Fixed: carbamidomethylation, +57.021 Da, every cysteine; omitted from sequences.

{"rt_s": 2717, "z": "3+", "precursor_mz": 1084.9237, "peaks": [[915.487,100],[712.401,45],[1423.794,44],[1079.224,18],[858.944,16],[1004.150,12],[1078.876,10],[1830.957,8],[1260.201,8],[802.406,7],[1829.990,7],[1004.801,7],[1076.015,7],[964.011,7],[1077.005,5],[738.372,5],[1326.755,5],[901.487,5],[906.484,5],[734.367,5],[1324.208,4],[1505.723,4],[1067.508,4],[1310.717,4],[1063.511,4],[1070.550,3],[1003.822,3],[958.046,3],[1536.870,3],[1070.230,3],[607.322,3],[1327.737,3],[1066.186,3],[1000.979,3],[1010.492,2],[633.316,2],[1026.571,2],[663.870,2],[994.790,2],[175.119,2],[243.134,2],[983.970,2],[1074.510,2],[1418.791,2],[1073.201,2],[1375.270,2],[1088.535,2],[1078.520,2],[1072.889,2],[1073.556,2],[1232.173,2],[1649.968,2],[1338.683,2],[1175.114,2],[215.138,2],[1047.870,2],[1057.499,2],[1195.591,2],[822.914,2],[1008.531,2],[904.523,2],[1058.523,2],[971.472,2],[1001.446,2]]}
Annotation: 175.119 y1 +R, 607.322 y5, 904.523 y8 +LLA, 1326.755 y12, 663.870 y12++, 1423.794 y13 +P, 712.401 y13++, 1536.870 y14 +L, 1649.968 y15 +L, 958.046 y17++ +HQ, 1026.571 y18++ +H, 1260.201 y22++, 1310.717 y23++ +T, 633.316 b7, 734.367 b8 +T, 1088.535 b11 +PAW, 1338.683 b13 +LH, 738.372 b14++ +H, 802.406 b15++ +Q, 858.944 b16++ +L, 1829.990 b17 +L, 915.487 b17++, 964.011 b18++ +P, 1175.114 b22++, 906.484 b17-H2O++
Putative peptide: ASASTSKTPAWLHHQLLPPPEVLLAPATYR
Confidence: fairly high
Alternative assignments: nothing close
Mods: none; Monoisotopic mass: 3251.7455 Da; Precursor error: +1.2 ppm; Explained intensity: 66%; Neutral mass: 3251.749 Da

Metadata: Experimental condition: run type: standard. Fragmentation: HCD. The sample consists of synthetic peptides.